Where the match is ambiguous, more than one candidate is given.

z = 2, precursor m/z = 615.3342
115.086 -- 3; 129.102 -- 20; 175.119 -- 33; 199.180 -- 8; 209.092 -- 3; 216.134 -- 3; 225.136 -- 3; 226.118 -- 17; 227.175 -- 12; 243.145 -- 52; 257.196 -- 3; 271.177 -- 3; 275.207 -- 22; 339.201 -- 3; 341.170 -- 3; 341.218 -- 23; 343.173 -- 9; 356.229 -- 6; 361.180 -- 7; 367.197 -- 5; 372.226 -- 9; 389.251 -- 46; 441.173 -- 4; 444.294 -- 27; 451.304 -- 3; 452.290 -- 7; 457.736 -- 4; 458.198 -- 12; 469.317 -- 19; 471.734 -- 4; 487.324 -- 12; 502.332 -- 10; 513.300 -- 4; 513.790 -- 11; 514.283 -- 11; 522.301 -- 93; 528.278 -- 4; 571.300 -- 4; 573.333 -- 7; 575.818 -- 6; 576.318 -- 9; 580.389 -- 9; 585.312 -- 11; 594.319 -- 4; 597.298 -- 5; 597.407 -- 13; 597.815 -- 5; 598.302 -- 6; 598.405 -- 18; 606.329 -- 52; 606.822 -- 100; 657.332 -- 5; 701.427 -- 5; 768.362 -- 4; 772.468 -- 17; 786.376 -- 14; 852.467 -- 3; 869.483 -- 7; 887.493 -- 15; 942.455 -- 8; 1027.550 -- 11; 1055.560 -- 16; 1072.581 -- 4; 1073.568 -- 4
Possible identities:
- ADRDAKEGVIR | 0.99
Mods: none | Chemical formula: C50H88N18O18 | Calculated mass: 1228.6524 Da | Precursor error: +1.2 ppm | Explained intensity: 53% | Backbone bonds with an ion: 8 of 10 | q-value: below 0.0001 | Species: Akkermansia muciniphila | Measured neutral mass: 1228.654 Da | Residues whose order the peaks leave open: A1-D2, G8-V9
Peaks accounted for:
115.086 -- 3 = ?; 129.102 -- 20 = ?; 175.119 -- 33 = y1; 199.180 -- 8 = ?; 209.092 -- 3 = ?; 216.134 -- 3 = ?; 225.136 -- 3 = ?; 226.118 -- 17 = ?; 227.175 -- 12 = ?; 243.145 -- 52 = ?; 257.196 -- 3 = ?; 271.177 -- 3 = y2-NH3; 275.207 -- 22 = ?; 339.201 -- 3 = ?; 341.170 -- 3 = ?; 341.218 -- 23 = ?; 343.173 -- 9 = b3; 356.229 -- 6 = ?; 361.180 -- 7 = ?; 367.197 -- 5 = ?; 372.226 -- 9 = ?; 389.251 -- 46 = ?; 441.173 -- 4 = b4-NH3; 444.294 -- 27 = y4; 451.304 -- 3 = ?; 452.290 -- 7 = ?; 457.736 -- 4 = ?; 458.198 -- 12 = b4; 469.317 -- 19 = ?; 471.734 -- 4 = b9++; 487.324 -- 12 = ?; 502.332 -- 10 = ?; 513.300 -- 4 = y9-H2O++; 513.790 -- 11 = y9-NH3++; 514.283 -- 11 = ?; 522.301 -- 93 = y9++; 528.278 -- 4 = b10++; 571.300 -- 4 = y10-NH3++; 573.333 -- 7 = y5; 575.818 -- 6 = ?; 576.318 -- 9 = ?; 580.389 -- 9 = ?; 585.312 -- 11 = ?; 594.319 -- 4 = ?; 597.298 -- 5 = ?; 597.407 -- 13 = ?; 597.815 -- 5 = ?; 598.302 -- 6 = ?; 598.405 -- 18 = ?; 606.329 -- 52 = p-H2O++; 606.822 -- 100 = p-NH3++; 657.332 -- 5 = b6; 701.427 -- 5 = y6; 768.362 -- 4 = b7-H2O; 772.468 -- 17 = y7; 786.376 -- 14 = b7; 852.467 -- 3 = ?; 869.483 -- 7 = y8-H2O; 887.493 -- 15 = y8; 942.455 -- 8 = b9; 1027.550 -- 11 = a10; 1055.560 -- 16 = b10; 1072.581 -- 4 = ?; 1073.568 -- 4 = ?

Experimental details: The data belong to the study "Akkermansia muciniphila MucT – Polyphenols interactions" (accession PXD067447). Taxonomy: Akkermansia muciniphila ATCC BAA-835. Proteolysis was carried out with trypsin. Fragmentation: HCD; instrument: Orbitrap Exploris 480.